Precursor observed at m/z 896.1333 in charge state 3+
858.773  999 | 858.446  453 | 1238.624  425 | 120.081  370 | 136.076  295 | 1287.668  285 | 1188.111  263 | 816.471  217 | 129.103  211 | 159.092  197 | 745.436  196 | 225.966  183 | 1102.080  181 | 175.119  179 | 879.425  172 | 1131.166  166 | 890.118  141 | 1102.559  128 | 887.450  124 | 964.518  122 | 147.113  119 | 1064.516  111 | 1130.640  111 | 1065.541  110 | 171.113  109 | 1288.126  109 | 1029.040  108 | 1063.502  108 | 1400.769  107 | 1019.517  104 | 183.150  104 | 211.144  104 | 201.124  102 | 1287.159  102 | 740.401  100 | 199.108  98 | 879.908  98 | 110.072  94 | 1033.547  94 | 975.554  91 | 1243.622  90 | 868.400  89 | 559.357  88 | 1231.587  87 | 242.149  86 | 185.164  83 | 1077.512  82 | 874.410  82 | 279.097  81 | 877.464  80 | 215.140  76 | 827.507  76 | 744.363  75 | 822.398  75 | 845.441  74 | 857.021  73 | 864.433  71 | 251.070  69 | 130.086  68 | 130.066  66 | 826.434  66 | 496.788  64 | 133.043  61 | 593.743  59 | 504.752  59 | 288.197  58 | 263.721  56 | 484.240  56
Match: IPTGDFQEVLRDDEAALAWLSALR, probability 90%
PTMs: none
Chemical formula: C120H188N32O38
Theoretical neutral mass: 2685.3762 Da
Precursor mass error: +0.7 ppm
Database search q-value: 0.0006
Neutral mass: 2685.378 Da
Assignments: {"immonium F": 120.081, "immonium W": 159.092, "y1": 175.119, "a2": 183.150, "b2": 211.144, "b5": 484.240, "y5": 559.357, "y6": 745.436, "y7": 816.471, "b16++": 879.425, "y17++": 964.518, "b19++": 1064.516, "y19++": 1102.080, "y21++": 1188.111, "y22++": 1238.624, "y23++": 1287.159, "y23++ iso1": 1287.668}

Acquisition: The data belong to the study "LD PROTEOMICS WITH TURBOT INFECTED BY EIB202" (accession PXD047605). Source organism: Scophthalmus maximus. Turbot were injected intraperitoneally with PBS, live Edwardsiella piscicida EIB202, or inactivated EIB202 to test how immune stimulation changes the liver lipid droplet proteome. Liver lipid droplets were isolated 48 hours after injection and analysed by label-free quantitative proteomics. The proteins underwent trypsin digestion. Run on Q Exactive HF, fragmented with HCD.